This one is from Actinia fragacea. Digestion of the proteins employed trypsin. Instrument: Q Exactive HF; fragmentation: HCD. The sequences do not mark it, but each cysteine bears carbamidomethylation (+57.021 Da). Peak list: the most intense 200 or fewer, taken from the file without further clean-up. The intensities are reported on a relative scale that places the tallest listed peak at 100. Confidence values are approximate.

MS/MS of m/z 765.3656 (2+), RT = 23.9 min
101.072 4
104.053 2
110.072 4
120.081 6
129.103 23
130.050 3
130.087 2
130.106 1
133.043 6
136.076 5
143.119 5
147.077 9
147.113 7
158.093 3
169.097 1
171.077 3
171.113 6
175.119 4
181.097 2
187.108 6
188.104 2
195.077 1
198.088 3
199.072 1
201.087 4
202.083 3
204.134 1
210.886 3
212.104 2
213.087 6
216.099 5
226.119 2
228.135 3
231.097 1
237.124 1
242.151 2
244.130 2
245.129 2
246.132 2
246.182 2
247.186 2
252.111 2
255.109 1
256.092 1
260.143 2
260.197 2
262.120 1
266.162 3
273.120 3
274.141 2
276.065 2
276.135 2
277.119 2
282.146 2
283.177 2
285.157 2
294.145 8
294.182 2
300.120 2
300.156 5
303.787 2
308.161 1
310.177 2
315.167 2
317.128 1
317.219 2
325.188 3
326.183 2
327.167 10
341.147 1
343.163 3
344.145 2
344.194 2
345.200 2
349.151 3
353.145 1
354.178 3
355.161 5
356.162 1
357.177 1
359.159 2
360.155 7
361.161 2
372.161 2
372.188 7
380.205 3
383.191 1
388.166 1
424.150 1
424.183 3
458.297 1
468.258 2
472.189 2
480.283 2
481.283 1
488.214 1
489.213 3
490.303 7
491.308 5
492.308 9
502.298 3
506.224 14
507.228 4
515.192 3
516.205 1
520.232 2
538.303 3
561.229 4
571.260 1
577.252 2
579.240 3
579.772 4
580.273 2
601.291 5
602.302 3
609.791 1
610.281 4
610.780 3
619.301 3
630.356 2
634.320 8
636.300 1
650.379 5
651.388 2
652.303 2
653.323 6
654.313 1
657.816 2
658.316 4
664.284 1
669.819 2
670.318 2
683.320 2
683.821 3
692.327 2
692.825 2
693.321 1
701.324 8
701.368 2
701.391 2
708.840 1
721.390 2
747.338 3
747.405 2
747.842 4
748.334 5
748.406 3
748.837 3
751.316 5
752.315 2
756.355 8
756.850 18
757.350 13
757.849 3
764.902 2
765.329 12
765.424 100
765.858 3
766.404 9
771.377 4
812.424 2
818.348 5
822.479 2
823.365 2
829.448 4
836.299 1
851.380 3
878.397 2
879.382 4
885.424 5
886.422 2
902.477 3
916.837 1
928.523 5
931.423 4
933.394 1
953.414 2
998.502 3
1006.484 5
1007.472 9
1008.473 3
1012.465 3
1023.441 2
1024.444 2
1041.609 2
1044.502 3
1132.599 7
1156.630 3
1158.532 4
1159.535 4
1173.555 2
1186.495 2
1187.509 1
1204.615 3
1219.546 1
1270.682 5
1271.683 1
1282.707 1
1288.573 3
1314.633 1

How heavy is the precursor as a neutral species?
It is 1528.717 Da, since (m/z − 1.00728) × 2 gives that value.

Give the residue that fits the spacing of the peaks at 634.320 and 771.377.
Spacing 137.057 -> histidine (H), residue mass 137.059.

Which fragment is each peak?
[(147.077, "y1 +Q"), (294.145, "y2 +F"), (506.224, "y4 +PD"), (634.320, "y5 +K"), (771.377, "y6 +H"), (885.424, "y7 +N"), (998.502, "y8 +L"), (1158.532, "y9 +C"), (579.772, "y9^2"), (1314.633, "y11 +GV"), (657.816, "y11^2"), (701.324, "y12^2 +S"), (216.099, "b2 +QS"), (273.120, "b3 +G"), (372.188, "b4 +V"), (692.327, "b12^2"), (130.050, "y1-NH3"), (276.135, "y2-H2O"), (277.119, "y2-NH3"), (488.214, "y4-H2O"), (571.260, "y9-NH3^2"), (198.088, "b2-H2O"), (199.072, "b2-NH3"), (255.109, "b3-H2O"), (256.092, "b3-NH3"), (354.178, "b4-H2O"), (355.161, "b4-NH3"), (515.192, "b5-NH3"), (878.397, "b8-H2O"), (879.382, "b8-NH3"), (1006.484, "b9-H2O"), (1007.472, "b9-NH3"), (1219.546, "b11-NH3"), (609.791, "b11-H2O^2"), (610.281, "b11-NH3^2"), (683.320, "b12-H2O^2"), (683.821, "b12-NH3^2"), (101.072, "a1"), (188.104, "a2"), (245.129, "a3"), (344.194, "a4"), (756.355, "prec-H2O^2"), (756.850, "prec-NH3^2"), (226.119, "internal SGV-H2O"), (244.130, "internal SGV"), (317.128, "internal GVC"), (360.155, "internal PDF"), (380.205, "internal NHK"), (388.166, "internal CLN"), (110.072, "H immonium"), (120.081, "F immonium"), (133.043, "C(cam) immonium"), (356.162, "b4-NH3 isotope"), (361.161, "internal PDF isotope"), (507.228, "y4 isotope"), (580.273, "y9^2 isotope"), (610.780, "b11-NH3^2 isotope"), (692.825, "b12^2 isotope"), (693.321, "b12^2 2nd isotope"), (757.350, "prec-NH3^2 isotope"), (757.849, "prec-NH3^2 2nd isotope"), (886.422, "y7 isotope"), (1008.473, "b9-NH3 isotope"), (1159.535, "y9 isotope")]

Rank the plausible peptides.
#1 QSGVCLNHKPDFQ 0.99
Apparently also in the isolation window: MKNDLVQAQNQLK (2+), giving y1 147.113, b2 260.143, y2 260.197, b4 489.213, y4 502.298, y5 630.356, b6 701.368, y6 701.391, y7 829.448, y8 928.523, y9 1041.609, y10 1156.630, y11 1270.682